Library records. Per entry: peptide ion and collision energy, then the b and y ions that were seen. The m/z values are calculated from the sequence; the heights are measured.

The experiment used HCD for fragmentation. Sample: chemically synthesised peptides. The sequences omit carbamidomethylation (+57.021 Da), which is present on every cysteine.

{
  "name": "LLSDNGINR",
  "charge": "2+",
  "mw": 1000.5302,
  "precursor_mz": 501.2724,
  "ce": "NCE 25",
  "data": [[175.119, 13, "y1+"], [227.175, 297, "b2+"], [287.159, 3, "y5++"], [289.162, 33, "y2+"], [314.207, 28, "b3+"], [344.672, 1, "y6++"], [388.188, 34, "y7++"], [402.246, 13, "y3+"], [429.234, 13, "b4+"], [444.730, 67, "y8++"], [459.267, 53, "y4+"], [543.277, 6, "b5+"], [573.310, 92, "y5+"], [600.299, 2, "b6+"], [688.337, 84, "y6+"], [713.383, 2, "b7+"], [775.369, 1000, "y7+"], [827.426, 1, "b8+"], [888.453, 80, "y8+"]]
}

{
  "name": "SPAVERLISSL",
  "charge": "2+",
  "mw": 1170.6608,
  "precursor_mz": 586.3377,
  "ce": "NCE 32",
  "data": [[132.102, 270, "y1+"], [185.092, 463, "b2+"], [219.134, 420, "y2+"], [256.129, 512, "b3+"], [306.166, 158, "y3+"], [320.674, 79, "b6++"], [355.198, 104, "b4+"], [377.216, 129, "b7++"], [419.250, 28, "y4+"], [433.758, 136, "b8++"], [477.274, 127, "b9++"], [484.240, 21, "b5+"], [520.790, 29, "b10++"], [542.822, 391, "y10++"], [640.341, 129, "b6+"], [688.435, 122, "y6+"], [753.425, 314, "b7+"], [817.478, 707, "y7+"], [866.509, 604, "b8+"], [916.546, 700, "y8+"], [953.541, 316, "b9+"], [987.583, 1000, "y9+"], [1040.573, 152, "b10+"], [1084.636, 56, "y10+"]]
}

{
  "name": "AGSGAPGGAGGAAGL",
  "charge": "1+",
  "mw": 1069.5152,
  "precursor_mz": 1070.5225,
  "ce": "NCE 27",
  "data": [[189.123, 1, "y2+"], [260.160, 3, "y3+"], [273.119, 5, "b4+"], [331.198, 1, "y4+"], [344.156, 21, "b5+"], [388.219, 2, "y5+"], [441.209, 15, "b6+"], [445.241, 13, "y6+"], [498.231, 18, "b7+"], [516.278, 19, "y7+"], [555.252, 28, "b8+"], [573.299, 34, "y8+"], [626.289, 94, "b9+"], [630.321, 12, "y9+"], [683.311, 45, "b10+"], [727.373, 1000, "y10+"], [740.332, 42, "b11+"], [798.410, 40, "y11+"], [811.369, 118, "b12+"], [855.432, 26, "y12+"], [882.406, 119, "b13+"], [939.428, 39, "b14+"], [942.464, 15, "y13+"], [999.485, 5, "y14+"]]
}

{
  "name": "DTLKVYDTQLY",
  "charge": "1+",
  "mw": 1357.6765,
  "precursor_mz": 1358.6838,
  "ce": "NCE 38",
  "data": [[182.081, 89, "y1+"], [217.082, 727, "b2+"], [330.166, 209, "b3+"], [458.261, 181, "b4+"], [557.329, 1000, "b5+"], [720.393, 198, "b6+"], [835.420, 49, "b7+"]]
}

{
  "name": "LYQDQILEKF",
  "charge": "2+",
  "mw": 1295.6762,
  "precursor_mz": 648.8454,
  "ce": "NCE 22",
  "data": [[166.086, 532, "y1+"], [277.155, 521, "b2+"], [294.181, 382, "y2+"], [405.213, 236, "b3+"], [423.224, 229, "y3+"], [510.772, 575, "y8++"], [520.240, 86, "b4+"], [536.308, 298, "y4+"], [592.303, 366, "y9++"], [761.383, 193, "b6+"], [777.451, 107, "y6+"], [874.467, 151, "b7+"], [892.477, 635, "y7+"], [1003.509, 639, "b8+"], [1020.536, 1000, "y8+"], [1183.599, 151, "y9+"]]
}

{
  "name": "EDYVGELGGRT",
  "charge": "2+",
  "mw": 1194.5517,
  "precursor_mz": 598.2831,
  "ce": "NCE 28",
  "data": [[120.066, 5, "y1+"], [245.077, 247, "b2+"], [276.167, 5, "y2+"], [333.188, 36, "y3+"], [390.210, 244, "y4+"], [394.717, 11, "y8++"], [408.140, 240, "b3+"], [476.248, 8, "y9++"], [503.294, 247, "y5+"], [507.209, 21, "b4+"], [538.754, 3, "b10++"], [564.230, 7, "b5+"], [632.336, 112, "y6+"], [689.358, 1000, "y7+"], [693.273, 12, "b6+"], [788.426, 241, "y8+"], [806.357, 3, "b7+"], [951.489, 76, "y9+"], [1066.516, 12, "y10+"], [1076.501, 5, "b10+"]]
}

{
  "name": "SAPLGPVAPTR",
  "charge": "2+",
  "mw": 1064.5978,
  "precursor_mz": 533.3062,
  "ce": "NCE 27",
  "data": [[159.076, 24, "b2+"], [175.119, 3, "y1+"], [256.129, 54, "b3+"], [320.692, 28, "y6++"], [349.203, 19, "y7++"], [369.213, 16, "b4+"], [373.219, 29, "y3+"], [405.745, 4, "y8++"], [426.235, 38, "b5+"], [444.257, 28, "y4+"], [454.272, 1000, "y9++"], [489.790, 19, "y10++"], [543.325, 4, "y5+"], [640.378, 228, "y6+"], [697.399, 403, "y7+"], [810.483, 78, "y8+"], [907.536, 63, "y9+"]]
}

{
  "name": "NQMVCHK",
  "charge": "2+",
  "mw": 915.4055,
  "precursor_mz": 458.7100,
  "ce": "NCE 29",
  "data": [[147.113, 156, "y1+"], [243.109, 548, "b2+"], [284.172, 225, "y2+"], [337.659, 44, "y5++"], [374.149, 100, "b3+"], [444.202, 407, "y3+"], [543.271, 504, "y4+"], [674.311, 1000, "y5+"]]
}

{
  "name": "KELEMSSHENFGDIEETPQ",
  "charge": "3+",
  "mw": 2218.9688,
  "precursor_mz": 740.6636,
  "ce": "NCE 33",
  "data": [[147.076, 215, "y1+"], [244.129, 1000, "y2+"], [258.145, 19, "b2+"], [345.177, 42, "y3+"], [371.229, 16, "b3+"], [471.721, 6, "b8++"], [500.271, 12, "b4+"], [536.242, 13, "b9++"], [593.264, 32, "b10++"], [631.312, 10, "b5+"], [666.798, 18, "b11++"], [695.309, 13, "b12++"], [718.344, 7, "b6+"], [752.822, 166, "b13++"], [805.376, 9, "b7+"], [809.364, 26, "b14++"], [873.886, 30, "b15++"], [938.407, 12, "b16++"], [942.435, 13, "b8+"], [988.931, 5, "b17++"], [1071.478, 12, "b9+"], [1185.521, 6, "b10+"], [1332.589, 5, "b11+"], [1504.637, 3, "b13+"]]
}

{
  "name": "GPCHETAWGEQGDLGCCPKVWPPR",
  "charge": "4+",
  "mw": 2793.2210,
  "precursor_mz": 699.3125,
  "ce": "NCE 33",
  "data": [[155.081, 176, "b2+"], [175.119, 452, "y1+"], [272.172, 105, "y2+"], [369.224, 1000, "y3+"], [470.193, 100, "b8++"], [498.703, 80, "b9++"], [520.279, 214, "y8++"], [555.304, 689, "y4+"], [581.214, 171, "b5+"], [600.294, 155, "y9++"], [628.805, 559, "y10++"], [654.372, 180, "y5+"], [685.347, 504, "y11++"], [742.860, 206, "y12++"], [753.298, 399, "b7+"], [771.371, 672, "y13++"], [827.379, 192, "y21+++"], [835.401, 167, "y14++"], [879.520, 572, "y7+"], [928.433, 181, "y16++"], [939.378, 284, "b8+"], [996.399, 146, "b9+"], [1021.472, 94, "y17++"], [1039.551, 233, "y8+"], [1125.442, 114, "b10+"], [1199.581, 110, "y9+"], [1256.603, 187, "y10+"]]
}

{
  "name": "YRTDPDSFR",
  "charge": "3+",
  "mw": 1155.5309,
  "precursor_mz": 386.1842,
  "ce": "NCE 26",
  "data": [[160.589, 1, "b2++"], [161.597, 1, "y2++"], [175.119, 99, "y1+"], [205.113, 18, "y3++"], [211.113, 4, "b3++"], [268.627, 135, "b4++"], [311.153, 208, "y5++"], [317.153, 52, "b5++"], [320.172, 83, "b2+"], [322.187, 130, "y2+"], [368.667, 2, "y6++"], [374.667, 19, "b6++"], [409.219, 645, "y3+"], [418.183, 6, "b7++"], [419.190, 4, "y7++"], [421.219, 61, "b3+"], [497.241, 27, "y8++"], [524.246, 357, "y4+"], [536.246, 1000, "b4+"], [621.299, 133, "y5+"], [633.299, 44, "b5+"], [748.326, 49, "b6+"], [835.358, 2, "b7+"]]
}

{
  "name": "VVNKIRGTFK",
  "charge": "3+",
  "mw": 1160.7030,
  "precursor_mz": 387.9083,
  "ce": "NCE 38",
  "data": [[147.113, 880, "y1+"], [199.144, 163, "b2+"], [294.181, 195, "y2+"], [361.221, 54, "y6++"], [395.229, 97, "y3+"], [425.269, 190, "y7++"], [452.250, 80, "y4+"], [482.290, 234, "y8++"], [531.825, 43, "y9++"], [608.352, 327, "y5+"], [721.436, 1000, "y6+"], [849.531, 392, "y7+"], [963.573, 194, "y8+"]]
}

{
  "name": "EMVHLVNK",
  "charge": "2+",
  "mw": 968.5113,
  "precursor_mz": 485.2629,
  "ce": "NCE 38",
  "data": [[147.113, 721, "y1+"], [261.090, 631, "b2+"], [261.156, 1000, "y2+"], [305.687, 595, "y5++"], [355.221, 111, "y6++"], [360.159, 34, "b3+"], [360.224, 638, "y3+"], [420.742, 23, "y7++"], [473.308, 622, "y4+"], [497.218, 563, "b4+"], [709.436, 174, "y6+"], [840.476, 29, "y7+"]]
}